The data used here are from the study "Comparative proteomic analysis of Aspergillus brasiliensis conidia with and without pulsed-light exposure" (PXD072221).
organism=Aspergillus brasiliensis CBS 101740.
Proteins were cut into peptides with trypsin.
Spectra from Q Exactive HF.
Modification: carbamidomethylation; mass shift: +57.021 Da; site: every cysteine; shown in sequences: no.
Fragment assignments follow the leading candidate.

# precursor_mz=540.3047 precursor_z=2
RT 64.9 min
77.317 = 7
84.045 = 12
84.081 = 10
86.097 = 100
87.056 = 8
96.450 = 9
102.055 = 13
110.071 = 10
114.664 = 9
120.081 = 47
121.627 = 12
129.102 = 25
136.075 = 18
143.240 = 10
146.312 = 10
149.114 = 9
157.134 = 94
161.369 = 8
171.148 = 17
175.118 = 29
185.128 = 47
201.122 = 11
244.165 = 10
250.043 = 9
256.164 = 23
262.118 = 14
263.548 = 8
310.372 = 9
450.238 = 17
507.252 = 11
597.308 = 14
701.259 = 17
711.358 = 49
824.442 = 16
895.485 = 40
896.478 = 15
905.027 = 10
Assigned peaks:
175.118	y1 +R
450.238	y4 +GFA
597.308	y5 +F
711.358	y6 +N
824.442	y7 +I
895.485	y8 +A
185.128	b2 +AI
256.164	b3 +A
157.134	a2
262.118	int(NF)
86.097	imm L/I
87.056	imm N
120.081	imm F
Leading candidate: AIAINFGFAR, probability 0.99
Mods: none
Calculated monoisotopic mass: 1078.5924 Da
Precursor mass error: +2.3 ppm
Intensity explained: 64%
Bonds covered: 6 of 9
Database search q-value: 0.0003
Protein match: glutamine--tRNA ligase (ASPBRDRAFT_46616, A0A1L9UA31)